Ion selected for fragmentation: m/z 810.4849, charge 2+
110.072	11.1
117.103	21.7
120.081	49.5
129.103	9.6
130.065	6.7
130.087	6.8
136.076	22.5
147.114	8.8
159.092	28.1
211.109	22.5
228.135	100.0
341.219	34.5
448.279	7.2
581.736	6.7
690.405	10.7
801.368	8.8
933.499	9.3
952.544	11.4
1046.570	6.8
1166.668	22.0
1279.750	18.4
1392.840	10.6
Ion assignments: y1 (147.11), y4 (448.28), y6 (690.41), y8 (952.54), y10 (1166.67), y11 (1279.75), y12 (1392.84), b2 (228.14), b3 (341.22), y1-H2O (129.10), y1-NH3 (130.09), b2-NH3 (211.11), Y immonium (136.08)
Best candidate: VQILTLYVLETLSK
Conf.: confident, 99%
Molecular formula: C76H130N16O22
Precursor mass error: +0.4 ppm
Cleavages seen: 7 of 13
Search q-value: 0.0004
Observed mass: 1618.955 Da
Residues whose order the peaks leave open: V1-Q2, T5-L6, Y7-V8, L9-E10, T11-S13

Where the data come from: Enzymatic digestion was performed using trypsin. The instrument was Q Exactive.